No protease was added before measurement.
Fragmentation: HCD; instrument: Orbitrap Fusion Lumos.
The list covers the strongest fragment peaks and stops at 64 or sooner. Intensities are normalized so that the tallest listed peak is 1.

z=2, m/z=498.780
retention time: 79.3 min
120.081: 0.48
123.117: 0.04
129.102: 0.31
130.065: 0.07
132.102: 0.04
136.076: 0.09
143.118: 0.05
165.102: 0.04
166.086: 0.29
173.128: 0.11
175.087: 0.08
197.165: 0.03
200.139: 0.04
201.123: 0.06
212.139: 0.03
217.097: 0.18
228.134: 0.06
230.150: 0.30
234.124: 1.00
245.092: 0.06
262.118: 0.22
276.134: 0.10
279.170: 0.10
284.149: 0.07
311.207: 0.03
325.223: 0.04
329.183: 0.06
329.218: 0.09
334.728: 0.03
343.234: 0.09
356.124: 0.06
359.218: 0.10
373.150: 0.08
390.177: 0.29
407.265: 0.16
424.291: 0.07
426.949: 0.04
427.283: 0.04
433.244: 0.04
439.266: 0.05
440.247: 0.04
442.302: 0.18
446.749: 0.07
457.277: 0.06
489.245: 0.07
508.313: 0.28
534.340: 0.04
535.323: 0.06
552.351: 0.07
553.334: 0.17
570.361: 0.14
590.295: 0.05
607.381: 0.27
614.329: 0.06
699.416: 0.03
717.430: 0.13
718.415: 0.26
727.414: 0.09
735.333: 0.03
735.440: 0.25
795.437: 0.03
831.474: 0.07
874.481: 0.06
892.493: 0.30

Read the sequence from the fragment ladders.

The precursor sits at m/z 498.780 with charge 2+, so the neutral mass is 995.545 Da.

y series, C-terminal end first, starting from the mass of water plus a proton (19.018):
y1 166.086: +147.068 = F
y2 279.170: +113.084 = L/I
y3 407.265: +128.095 = K
y4 508.313: +101.048 = T
y5 607.381: +99.068 = V
y6 735.440: +128.059 = Q
Gap between the last y ion and the whole peptide (MH+): 261.11 = possibly F + N

b series | from N-terminus | start H+ (1.007):
b2 262.118: +261.111 = possibly F + N
b3 390.177: +128.059 = Q
b4 489.245: +99.068 = V
b5 590.295: +101.050 = T
b7 831.474: +241.179 = possibly K + L/I
Final b -> MH+ less water: 147.07 = F

What the steps support is [261.111 Da]QVTKLF; they leave the rest open. Leu and Ile weigh the same, so both are written L.

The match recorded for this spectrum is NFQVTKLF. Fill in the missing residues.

Gap 261.111 -> NF (261.111)
Whole peptide: calculated 995.544 Da, measured 995.545.

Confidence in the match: 99%
Peak identities: {"y1": 166.086, "y2": 279.170, "y3": 407.265, "y4": 508.313, "y5": 607.381, "y6": 735.440, "b2": 262.118, "b3": 390.177, "b4": 489.245, "b5": 590.295, "b7": 831.474, "y6-H2O": 717.430, "y6-NH3": 718.415, "y6-H2O++": 359.218, "y7-NH3++": 433.244, "b2-NH3": 245.092, "b3-NH3": 373.150, "a2": 234.124, "int(VT-CO)": 173.128, "int(QV-CO)": 200.139, "int(VT)": 201.123, "int(TK-H2O)": 212.139, "int(QV)": 228.134, "int(TK)": 230.150, "int(FQ)": 276.134, "int(VTK-H2O)": 311.207, "int(TKL-H2O)": 325.223, "int(QVT)": 329.183, "int(VTK)": 329.218, "int(TKL)": 343.234, "int(VTKL)": 442.302, "int(QVTK)": 457.277, "Imm-F": 120.081}